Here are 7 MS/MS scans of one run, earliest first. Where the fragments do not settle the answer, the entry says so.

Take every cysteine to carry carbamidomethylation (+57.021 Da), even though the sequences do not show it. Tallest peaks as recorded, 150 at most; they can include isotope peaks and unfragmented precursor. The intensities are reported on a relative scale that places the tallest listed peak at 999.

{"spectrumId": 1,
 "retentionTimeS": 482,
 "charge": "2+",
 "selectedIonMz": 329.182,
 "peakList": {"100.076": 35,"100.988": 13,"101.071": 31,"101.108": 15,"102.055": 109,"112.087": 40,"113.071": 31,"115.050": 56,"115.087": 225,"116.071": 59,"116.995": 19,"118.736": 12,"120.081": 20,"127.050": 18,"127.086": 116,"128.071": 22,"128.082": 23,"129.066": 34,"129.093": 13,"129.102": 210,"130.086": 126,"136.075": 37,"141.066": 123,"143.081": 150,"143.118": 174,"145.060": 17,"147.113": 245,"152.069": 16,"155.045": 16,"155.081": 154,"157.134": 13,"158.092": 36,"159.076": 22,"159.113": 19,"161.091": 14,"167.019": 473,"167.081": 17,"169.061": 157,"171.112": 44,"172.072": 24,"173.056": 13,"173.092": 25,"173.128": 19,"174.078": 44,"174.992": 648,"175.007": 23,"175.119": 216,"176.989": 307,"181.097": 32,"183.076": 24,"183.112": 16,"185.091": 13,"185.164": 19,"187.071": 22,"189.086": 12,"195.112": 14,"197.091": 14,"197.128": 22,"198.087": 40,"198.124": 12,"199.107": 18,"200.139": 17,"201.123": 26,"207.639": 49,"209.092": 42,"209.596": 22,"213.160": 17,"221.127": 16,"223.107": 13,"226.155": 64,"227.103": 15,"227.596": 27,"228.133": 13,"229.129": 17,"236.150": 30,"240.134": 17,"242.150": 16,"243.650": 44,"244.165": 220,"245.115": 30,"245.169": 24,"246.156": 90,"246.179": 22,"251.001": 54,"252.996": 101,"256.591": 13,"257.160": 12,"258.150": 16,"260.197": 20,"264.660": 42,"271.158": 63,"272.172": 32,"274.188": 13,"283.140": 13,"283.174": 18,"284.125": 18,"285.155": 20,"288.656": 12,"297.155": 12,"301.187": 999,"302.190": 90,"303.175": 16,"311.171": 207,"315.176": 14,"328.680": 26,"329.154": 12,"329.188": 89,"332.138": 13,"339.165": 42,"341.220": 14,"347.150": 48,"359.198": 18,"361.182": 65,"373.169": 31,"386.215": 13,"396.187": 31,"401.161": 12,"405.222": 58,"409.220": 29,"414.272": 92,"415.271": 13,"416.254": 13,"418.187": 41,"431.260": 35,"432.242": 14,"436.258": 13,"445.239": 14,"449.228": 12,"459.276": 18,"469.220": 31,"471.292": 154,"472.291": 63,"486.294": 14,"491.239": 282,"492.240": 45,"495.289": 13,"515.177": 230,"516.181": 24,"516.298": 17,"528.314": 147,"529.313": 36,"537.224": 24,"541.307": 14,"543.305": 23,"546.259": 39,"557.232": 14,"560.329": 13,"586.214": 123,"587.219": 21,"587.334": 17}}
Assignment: EGGLGPK
Posterior probability: 95%
Modifications: none | Calculated monoisotopic mass: 656.3493 Da | Intensity explained: 33% | Bond coverage: 6 of 6 | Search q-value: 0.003 | Order taken from the database: none
Ion assignments:
101.108 imm. K
102.055 a1+
129.102 y1-H2O+
130.086 y1-NH3+
147.113 y1+
159.076 a2+
169.061 b2-H2O+
187.071 b2+
207.639 y4++
226.155 y2-H2O+
228.133 internal GGL
236.150 y5++
244.165 y2+
245.169 y2+ isotope
264.660 y6++
283.174 y3-H2O+
285.155 internal GGLG
301.187 y3+
302.190 y3+ isotope
339.165 b4-H2O+
396.187 b5-H2O+
414.272 y4+
415.271 y4+ isotope
471.292 y5+
472.291 y5+ isotope
528.314 y6+
529.313 y6+ isotope

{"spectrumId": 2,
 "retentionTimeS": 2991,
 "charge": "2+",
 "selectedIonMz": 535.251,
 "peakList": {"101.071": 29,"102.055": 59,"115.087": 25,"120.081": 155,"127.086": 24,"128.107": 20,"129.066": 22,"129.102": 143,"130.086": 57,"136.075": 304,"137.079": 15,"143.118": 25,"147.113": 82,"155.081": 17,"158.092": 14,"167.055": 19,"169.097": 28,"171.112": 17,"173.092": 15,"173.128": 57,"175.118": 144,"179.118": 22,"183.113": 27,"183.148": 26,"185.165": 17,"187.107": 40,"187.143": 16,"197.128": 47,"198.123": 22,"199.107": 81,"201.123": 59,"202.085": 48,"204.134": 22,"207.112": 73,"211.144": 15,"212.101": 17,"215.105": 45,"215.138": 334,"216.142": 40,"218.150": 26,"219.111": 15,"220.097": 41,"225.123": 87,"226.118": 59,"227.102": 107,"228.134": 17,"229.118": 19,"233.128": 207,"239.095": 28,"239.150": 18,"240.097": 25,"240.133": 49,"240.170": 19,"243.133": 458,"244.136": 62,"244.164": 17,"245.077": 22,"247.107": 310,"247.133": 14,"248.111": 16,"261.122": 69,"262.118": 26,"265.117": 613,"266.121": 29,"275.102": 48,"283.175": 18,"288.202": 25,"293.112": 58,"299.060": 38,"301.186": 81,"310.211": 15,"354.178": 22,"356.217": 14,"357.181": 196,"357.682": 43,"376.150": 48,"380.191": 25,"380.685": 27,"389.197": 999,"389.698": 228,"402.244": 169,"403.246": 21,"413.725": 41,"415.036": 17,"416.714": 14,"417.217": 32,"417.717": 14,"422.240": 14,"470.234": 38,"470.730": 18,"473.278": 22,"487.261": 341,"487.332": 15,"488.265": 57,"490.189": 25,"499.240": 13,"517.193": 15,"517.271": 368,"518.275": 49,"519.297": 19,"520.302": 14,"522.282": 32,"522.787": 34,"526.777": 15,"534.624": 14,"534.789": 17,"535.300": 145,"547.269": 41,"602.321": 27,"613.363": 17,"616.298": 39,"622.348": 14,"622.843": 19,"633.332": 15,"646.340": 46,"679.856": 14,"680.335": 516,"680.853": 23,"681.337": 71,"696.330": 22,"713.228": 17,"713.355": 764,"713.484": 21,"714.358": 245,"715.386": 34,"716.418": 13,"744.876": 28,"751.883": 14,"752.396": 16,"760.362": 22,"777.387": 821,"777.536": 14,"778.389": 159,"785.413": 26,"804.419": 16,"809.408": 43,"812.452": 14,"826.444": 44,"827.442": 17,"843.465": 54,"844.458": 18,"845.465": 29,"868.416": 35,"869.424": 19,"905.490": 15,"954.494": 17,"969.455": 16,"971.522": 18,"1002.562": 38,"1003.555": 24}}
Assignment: EYPYDNLR
Posterior probability: 99%
Modifications: none | Calculated monoisotopic mass: 1068.4876 Da | Intensity explained: 45% | Bond coverage: 7 of 7 | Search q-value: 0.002 | Protein match: NADH dehydrogenase [ubiquinone] 1 beta subcomplex subunit 8, mitochondrial (AXG93_2931s1560, A0A176VWY6) | Order taken from the database: none
Ion assignments:
102.055 a1+
136.075 imm. Y
137.079 imm. Y isotope
158.092 y1-NH3+
175.118 y1+
228.134 internal NL
233.128 internal YP-CO
261.122 internal YP
265.117 a2+
266.121 a2+ isotope
275.102 b2-H2O+
288.202 y2+
293.112 b2+
376.150 internal PYD
380.191 y6-H2O++
380.685 y6-NH3++
389.197 y6++
389.698 y6++ isotope
402.244 y3+
403.246 y3+ isotope
470.730 y7++
490.189 internal PYDN
517.271 y4+
518.275 y4+ isotope
680.335 y5+
681.337 y5+ isotope
760.362 y6-NH3+
777.387 y6+
778.389 y6+ isotope

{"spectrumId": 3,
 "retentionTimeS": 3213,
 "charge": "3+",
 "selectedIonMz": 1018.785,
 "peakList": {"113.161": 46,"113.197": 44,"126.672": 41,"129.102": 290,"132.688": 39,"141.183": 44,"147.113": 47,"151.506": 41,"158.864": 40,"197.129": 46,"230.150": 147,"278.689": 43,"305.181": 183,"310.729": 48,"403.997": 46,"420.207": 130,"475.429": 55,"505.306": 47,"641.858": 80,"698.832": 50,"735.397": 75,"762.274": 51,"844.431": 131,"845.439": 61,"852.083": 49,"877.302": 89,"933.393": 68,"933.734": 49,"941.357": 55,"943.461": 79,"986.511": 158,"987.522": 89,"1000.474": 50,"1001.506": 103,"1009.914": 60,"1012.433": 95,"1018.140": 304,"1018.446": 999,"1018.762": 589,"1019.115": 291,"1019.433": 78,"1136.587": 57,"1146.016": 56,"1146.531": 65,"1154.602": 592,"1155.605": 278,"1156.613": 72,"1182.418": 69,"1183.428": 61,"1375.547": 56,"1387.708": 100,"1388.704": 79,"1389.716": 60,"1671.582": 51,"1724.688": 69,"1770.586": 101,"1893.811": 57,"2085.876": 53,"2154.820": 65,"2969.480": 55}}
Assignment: no peptide assigned

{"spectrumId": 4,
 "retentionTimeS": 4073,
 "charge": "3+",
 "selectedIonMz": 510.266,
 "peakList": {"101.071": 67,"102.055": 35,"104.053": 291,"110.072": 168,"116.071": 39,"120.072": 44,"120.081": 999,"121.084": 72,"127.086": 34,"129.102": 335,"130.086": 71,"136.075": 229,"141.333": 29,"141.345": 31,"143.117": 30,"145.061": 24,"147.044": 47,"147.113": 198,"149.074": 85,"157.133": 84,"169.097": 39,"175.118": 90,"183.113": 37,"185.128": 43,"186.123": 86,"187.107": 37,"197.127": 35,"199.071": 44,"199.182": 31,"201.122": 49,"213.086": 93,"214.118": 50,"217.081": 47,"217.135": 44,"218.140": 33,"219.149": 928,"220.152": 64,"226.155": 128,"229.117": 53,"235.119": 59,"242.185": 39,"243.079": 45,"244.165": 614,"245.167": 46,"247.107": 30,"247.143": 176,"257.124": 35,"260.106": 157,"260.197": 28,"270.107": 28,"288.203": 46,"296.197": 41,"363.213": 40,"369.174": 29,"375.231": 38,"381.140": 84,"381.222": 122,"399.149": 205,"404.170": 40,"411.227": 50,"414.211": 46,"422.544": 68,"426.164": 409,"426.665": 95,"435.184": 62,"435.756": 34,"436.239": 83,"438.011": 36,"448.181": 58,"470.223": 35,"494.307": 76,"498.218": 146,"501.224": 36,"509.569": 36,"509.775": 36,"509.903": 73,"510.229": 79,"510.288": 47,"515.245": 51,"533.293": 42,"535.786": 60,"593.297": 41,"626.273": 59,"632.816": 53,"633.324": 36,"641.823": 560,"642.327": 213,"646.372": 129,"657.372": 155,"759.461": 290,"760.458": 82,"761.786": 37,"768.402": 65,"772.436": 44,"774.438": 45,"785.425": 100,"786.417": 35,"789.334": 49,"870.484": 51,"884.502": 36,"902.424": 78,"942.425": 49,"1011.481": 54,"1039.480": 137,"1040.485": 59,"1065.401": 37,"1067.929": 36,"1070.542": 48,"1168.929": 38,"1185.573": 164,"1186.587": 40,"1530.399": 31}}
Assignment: unknown

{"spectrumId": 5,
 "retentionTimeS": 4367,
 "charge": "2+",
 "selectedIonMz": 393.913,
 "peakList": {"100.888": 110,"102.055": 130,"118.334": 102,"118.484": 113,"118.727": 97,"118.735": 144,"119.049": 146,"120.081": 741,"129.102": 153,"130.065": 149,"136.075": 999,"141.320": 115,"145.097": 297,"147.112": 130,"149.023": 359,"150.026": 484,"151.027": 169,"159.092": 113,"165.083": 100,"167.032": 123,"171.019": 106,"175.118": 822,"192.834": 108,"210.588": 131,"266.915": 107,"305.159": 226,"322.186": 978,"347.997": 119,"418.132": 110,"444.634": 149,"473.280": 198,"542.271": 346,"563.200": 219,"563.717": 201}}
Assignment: no reliable match

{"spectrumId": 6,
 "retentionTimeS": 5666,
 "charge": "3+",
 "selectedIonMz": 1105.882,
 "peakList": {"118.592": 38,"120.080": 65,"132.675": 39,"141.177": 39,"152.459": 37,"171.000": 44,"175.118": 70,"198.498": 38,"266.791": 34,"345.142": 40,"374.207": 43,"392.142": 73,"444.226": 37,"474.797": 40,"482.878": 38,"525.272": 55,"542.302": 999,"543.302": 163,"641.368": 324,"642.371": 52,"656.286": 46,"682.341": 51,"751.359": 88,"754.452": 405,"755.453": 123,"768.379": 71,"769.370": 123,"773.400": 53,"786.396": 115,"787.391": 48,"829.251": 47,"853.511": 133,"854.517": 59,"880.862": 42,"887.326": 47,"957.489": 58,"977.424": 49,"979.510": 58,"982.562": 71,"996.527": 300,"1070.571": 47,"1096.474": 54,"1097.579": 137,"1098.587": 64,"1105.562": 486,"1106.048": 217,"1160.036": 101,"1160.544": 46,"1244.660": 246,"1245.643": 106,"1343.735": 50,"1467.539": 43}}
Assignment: unassigned

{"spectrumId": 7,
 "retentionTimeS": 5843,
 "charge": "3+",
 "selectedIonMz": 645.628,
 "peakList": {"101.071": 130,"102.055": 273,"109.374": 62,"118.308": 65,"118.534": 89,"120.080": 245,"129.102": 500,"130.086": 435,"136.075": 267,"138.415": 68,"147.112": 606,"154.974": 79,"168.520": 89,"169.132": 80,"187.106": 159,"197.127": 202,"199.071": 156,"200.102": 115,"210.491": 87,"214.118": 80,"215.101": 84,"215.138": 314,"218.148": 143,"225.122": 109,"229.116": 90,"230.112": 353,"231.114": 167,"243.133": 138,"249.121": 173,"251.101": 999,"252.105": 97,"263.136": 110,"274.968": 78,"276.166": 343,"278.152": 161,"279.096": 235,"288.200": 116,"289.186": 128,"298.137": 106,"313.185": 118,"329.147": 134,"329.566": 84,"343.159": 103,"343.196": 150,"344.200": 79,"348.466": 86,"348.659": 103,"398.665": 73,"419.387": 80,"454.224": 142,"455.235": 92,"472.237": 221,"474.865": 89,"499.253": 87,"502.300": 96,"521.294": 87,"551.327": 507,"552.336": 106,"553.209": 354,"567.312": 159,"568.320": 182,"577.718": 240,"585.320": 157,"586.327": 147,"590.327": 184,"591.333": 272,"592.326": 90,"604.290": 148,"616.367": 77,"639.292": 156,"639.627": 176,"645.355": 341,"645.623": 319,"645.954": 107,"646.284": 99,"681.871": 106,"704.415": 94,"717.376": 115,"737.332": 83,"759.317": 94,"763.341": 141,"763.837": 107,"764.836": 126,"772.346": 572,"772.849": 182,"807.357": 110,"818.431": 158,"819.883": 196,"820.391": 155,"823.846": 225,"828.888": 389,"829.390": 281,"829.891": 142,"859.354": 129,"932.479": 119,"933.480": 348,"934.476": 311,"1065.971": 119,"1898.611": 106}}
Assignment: unassigned

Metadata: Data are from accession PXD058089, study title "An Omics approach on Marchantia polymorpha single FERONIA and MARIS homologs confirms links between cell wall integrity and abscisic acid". Sample organism: Marchantia polymorpha. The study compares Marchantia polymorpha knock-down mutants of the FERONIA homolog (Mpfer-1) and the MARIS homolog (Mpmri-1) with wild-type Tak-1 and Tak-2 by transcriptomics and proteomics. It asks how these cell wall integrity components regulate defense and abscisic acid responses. Sample details: run type: fraction series; material: thallus with rhizoids; pooled conditions: Tak-1, Tak-2, Mpfer-1, Mpmri-1; extract: strong cation exchange fractionation; fraction: SCX fraction 5. The protease used was trypsin. MS2 spectra: HCD, acquired on Q Exactive Plus.